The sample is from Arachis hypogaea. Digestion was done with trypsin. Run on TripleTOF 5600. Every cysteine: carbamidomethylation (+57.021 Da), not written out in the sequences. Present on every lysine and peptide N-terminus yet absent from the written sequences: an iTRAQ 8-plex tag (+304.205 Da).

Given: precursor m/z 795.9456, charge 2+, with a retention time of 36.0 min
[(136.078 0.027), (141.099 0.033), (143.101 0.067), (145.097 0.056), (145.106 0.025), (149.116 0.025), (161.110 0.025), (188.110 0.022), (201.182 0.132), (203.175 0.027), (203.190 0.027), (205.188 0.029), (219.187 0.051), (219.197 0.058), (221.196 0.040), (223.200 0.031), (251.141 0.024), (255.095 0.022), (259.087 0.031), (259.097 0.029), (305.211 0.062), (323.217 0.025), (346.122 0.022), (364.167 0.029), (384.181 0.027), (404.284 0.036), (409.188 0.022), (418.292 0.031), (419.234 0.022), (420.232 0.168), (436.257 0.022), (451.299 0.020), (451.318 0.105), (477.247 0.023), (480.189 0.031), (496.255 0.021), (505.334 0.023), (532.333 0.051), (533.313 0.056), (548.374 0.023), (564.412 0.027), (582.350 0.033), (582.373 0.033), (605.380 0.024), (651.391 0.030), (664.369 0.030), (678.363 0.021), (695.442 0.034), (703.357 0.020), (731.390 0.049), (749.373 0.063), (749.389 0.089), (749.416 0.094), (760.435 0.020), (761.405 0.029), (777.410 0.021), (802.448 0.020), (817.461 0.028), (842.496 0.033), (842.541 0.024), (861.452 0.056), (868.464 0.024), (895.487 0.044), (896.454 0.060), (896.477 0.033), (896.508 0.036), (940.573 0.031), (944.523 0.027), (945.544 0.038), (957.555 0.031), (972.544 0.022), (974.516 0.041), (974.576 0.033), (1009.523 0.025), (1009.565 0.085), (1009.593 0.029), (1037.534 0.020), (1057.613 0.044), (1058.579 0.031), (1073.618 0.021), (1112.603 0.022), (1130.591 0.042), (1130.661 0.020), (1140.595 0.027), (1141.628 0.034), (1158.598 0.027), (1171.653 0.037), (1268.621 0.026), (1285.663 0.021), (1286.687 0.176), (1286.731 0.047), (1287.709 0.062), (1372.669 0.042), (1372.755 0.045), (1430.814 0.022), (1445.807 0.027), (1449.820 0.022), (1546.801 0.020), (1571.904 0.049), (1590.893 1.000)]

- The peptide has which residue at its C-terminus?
  Lysine, written K.

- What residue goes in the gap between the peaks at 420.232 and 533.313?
  The match is leucine or isoleucine (L/I): gap 113.081, residue mass 113.084.

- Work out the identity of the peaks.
  451.318  y1+
582.350  y2+
695.442  y3+
842.496  y4+
957.555  y5+
1058.579  y6+
1171.653  y7+
420.232  b1+
533.313  b2+
749.389  b4+
896.477  b5+
1009.565  b6+
1140.595  b7+
731.390  b4-H2O+
505.334  a2+
868.464  a5+
1590.893  prec+
305.211  whole tag

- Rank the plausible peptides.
  DLTDFLMK
Estimated probability: 99%